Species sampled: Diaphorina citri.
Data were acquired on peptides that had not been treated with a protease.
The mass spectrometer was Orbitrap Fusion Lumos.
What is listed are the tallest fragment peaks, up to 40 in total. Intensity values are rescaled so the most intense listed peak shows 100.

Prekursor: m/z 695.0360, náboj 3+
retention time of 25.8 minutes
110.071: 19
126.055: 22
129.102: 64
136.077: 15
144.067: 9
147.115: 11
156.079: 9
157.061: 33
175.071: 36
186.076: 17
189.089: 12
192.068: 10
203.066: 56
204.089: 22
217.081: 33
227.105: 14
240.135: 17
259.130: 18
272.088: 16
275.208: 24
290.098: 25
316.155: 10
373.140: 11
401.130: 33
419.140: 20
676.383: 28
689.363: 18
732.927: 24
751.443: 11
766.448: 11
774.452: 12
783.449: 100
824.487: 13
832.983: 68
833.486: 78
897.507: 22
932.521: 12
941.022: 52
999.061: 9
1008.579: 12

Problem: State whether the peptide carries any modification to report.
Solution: No, there is none to report.

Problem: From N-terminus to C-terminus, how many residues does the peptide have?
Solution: 18 residues long.

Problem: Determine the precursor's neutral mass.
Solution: 2082.086 Da, which is the difference m/z − 1.00728 multiplied by 3.

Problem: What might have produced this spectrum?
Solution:
1. SDSEVTINTKEKFTVEKK (0.99)

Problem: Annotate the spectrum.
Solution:
ion	m/z
y13^2	783.449
y14^2 13C	833.486
y14^2	832.983
y1-H2O	129.102
b2	203.066
y16^2	941.022
a2	175.071
b4-H2O	401.130
SE internal	217.081
y11^2	676.383
b3	290.098
y2	275.208
y12^2	732.927
y15^2	897.507
b4	419.140
parent-NH3^3	689.363
b3-H2O	272.088
SE-CO internal	189.089
y8	1008.579
y13-H2O^2	774.452
y1	147.115
y6	751.443

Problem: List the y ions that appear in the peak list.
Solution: y1, y2, y6, y8, y11, y12, y13, y14, y15 and y16.

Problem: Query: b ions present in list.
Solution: b2, b3 and b4.